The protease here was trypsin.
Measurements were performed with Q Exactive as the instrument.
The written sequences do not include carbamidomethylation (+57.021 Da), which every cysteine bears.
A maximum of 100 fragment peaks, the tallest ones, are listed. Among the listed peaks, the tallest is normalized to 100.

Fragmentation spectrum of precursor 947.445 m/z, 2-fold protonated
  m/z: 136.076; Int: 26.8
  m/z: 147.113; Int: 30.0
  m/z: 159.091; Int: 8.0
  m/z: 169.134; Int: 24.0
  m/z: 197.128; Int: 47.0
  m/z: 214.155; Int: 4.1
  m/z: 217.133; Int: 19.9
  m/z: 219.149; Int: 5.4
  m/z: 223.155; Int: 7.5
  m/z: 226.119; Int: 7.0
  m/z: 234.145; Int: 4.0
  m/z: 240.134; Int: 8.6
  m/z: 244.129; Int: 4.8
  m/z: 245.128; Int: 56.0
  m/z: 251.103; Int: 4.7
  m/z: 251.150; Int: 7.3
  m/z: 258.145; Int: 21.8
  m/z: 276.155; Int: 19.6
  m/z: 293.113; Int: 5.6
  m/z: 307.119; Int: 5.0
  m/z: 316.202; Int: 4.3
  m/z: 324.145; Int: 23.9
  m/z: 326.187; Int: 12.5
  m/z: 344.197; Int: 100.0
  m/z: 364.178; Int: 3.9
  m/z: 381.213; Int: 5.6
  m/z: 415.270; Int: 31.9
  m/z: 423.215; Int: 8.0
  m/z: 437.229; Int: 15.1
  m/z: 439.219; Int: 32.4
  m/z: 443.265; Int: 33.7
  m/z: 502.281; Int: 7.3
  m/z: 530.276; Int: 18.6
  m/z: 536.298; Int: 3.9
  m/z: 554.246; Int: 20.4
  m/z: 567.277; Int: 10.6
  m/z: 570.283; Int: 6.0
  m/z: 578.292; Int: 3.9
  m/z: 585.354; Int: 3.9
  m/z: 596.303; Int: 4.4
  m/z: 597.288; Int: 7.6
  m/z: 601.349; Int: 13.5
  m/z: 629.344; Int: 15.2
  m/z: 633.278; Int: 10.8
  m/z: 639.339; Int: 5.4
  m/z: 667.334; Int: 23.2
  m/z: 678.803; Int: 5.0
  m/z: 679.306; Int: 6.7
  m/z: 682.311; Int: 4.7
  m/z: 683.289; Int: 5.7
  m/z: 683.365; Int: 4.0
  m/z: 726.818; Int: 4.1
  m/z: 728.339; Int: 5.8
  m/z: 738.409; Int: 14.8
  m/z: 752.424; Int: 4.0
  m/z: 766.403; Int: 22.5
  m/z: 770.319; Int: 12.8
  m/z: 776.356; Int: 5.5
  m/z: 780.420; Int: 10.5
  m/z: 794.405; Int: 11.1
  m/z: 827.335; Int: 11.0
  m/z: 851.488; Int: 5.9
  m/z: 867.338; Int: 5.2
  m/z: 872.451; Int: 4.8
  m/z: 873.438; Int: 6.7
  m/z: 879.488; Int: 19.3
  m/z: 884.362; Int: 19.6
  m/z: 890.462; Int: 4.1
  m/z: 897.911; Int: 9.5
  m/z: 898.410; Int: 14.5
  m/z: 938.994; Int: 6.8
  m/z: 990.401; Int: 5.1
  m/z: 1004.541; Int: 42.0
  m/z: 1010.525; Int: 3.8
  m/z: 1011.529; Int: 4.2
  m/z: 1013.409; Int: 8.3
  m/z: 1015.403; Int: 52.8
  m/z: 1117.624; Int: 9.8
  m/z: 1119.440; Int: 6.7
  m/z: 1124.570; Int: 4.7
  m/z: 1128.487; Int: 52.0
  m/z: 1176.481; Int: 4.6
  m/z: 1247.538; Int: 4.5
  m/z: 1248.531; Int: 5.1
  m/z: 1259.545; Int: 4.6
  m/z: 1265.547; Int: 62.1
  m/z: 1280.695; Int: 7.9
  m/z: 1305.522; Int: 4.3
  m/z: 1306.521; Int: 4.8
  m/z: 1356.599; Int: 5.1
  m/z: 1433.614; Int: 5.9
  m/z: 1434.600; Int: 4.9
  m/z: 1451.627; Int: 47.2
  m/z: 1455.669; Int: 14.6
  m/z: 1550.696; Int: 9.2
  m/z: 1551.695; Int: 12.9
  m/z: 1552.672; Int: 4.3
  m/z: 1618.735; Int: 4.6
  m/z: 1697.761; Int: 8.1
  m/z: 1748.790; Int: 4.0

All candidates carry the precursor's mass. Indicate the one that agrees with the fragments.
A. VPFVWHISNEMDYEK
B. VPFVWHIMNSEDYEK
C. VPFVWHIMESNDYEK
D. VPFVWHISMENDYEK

Best fit: B
The number of matched b and y ions is 21 for A, 26 for B, 24 for C and 21 for D.

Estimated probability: 99%
Annotated peaks:
mz,ion
147.113,y(1)
276.155,y(2)
439.219,y(3)
554.246,y(4)
683.289,y(5)
770.319,y(6)
884.362,y(7)
1015.403,y(8)
1128.487,y(9)
1265.547,y(10)
633.278,y(10)^2
1451.627,y(11)
1550.696,y(12)
1697.761,y(13)
897.911,y(14)^2
197.128,b(2)
344.197,b(3)
443.265,b(4)
629.344,b(5)
766.403,b(6)
879.488,b(7)
1010.525,b(8)
1124.570,b(9)
1455.669,b(12)
728.339,b(12)^2
1618.735,b(13)
258.145,y(2)-H2O
867.338,y(7)-NH3
1247.538,y(10)-H2O
1248.531,y(10)-NH3
1433.614,y(11)-H2O
1434.600,y(11)-NH3
326.187,b(3)-H2O
169.134,a(2)
316.202,a(3)
415.270,a(4)
601.349,a(5)
738.409,a(6)
851.488,a(7)
217.133,internal-PF-CO
223.155,internal-HI-CO
245.128,internal-PF
251.150,internal-HI
293.113,internal-YE
324.145,internal-WH
423.215,internal-VWH
437.229,internal-WHI
530.276,internal-PFVW
536.298,internal-VWHI
570.283,internal-FVWH
667.334,internal-PFVWH
780.420,internal-PFVWHI
136.076,Y immonium
159.091,W immonium
898.410,y(14)^2 iso1
1011.529,b(8) iso1
1551.695,y(12) iso1
Another precursor seems to contribute: QLDKEYLPIGGLGEFSK (2+), giving y(2) 234.145, y(3) 381.213, y(5) 567.277, y(8) 794.405, b(7) 890.462, y(10) 1004.541, y(11) 1117.624, y(12) 1280.695